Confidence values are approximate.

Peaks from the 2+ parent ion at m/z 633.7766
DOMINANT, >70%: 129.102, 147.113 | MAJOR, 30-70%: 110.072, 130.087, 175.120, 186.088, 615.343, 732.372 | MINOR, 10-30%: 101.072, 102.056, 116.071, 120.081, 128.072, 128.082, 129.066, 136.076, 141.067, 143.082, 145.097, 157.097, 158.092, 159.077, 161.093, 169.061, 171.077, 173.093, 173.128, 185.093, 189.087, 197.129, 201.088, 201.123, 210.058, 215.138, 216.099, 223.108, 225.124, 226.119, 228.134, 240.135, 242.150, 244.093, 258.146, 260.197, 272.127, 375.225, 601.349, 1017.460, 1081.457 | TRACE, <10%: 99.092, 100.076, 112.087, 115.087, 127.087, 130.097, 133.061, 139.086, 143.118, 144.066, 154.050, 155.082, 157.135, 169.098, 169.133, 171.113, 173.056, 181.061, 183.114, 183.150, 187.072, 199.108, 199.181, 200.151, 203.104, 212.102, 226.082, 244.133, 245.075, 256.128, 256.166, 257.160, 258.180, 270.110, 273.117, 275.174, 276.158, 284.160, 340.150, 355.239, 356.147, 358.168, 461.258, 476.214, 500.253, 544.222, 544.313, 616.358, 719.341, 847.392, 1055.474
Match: GQSM[Oxidation]DPSSWQK
Certainty: firm
PTMs: oxidation on M4
Mass error: +3.2 ppm
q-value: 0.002
Source protein: Putative NipSnap protein K02D10.1 (K02D10.1, P34492)
Residues: 290-300
Measured neutral mass: 1265.539 Da
Order not shown by the fragments: G1-Q2, P6-S8
Explained peaks: 147.113 (y1+), 275.174 (y2+), 461.258 (y3+), 732.372 (y6+), 847.392 (y7+), 1081.457 (y9+), 186.088 (b2+), 273.117 (b3+), 129.102 (y1-H2O+), 130.087 (y1-NH3+), 257.160 (y2-H2O+), 258.146 (y2-NH3+), 358.168 (y6-NH3++), 1017.460 (y9-CH4SO+), 169.061 (b2-NH3+), 158.092 (a2+), 272.127 (PSS internal), 101.072 (imm Q)

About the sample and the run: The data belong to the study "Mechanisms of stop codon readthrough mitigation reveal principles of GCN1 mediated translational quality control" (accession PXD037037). Organisms in this study: Caenorhabditis elegans and Homo sapiens. For digestion, trypsin was used. The measurements used Q Exactive HF as the mass spectrometer and HCD for fragmentation.